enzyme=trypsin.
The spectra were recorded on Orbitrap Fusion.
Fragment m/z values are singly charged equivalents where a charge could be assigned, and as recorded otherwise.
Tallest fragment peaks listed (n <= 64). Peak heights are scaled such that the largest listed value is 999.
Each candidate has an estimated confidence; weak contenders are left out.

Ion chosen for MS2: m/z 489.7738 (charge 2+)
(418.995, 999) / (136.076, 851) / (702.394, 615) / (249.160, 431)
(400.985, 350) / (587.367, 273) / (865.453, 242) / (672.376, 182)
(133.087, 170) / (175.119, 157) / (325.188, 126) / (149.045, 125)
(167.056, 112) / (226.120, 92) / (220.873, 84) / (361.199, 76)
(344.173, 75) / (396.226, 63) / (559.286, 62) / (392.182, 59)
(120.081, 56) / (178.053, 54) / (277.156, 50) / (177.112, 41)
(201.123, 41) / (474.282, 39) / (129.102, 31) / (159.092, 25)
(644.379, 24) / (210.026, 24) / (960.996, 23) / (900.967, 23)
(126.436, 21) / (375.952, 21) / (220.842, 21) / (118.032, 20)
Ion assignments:
- 175.119: y(1) +R
- 361.199: y(2) +W
- 474.282: y(3) +I
- 587.367: y(4) +L
- 702.394: y(5) +D
- 865.453: y(6) +Y
- 277.156: b(2) +LY
- 392.182: b(3) +D
- 344.173: y(2)-NH3
- 249.160: a(2)
- 136.076: imm Y
- 159.092: imm W
Candidates:
1) LYDLIWR - 99%
Theoretical neutral mass: 977.5335 Da
Precursor error: -0.4 ppm
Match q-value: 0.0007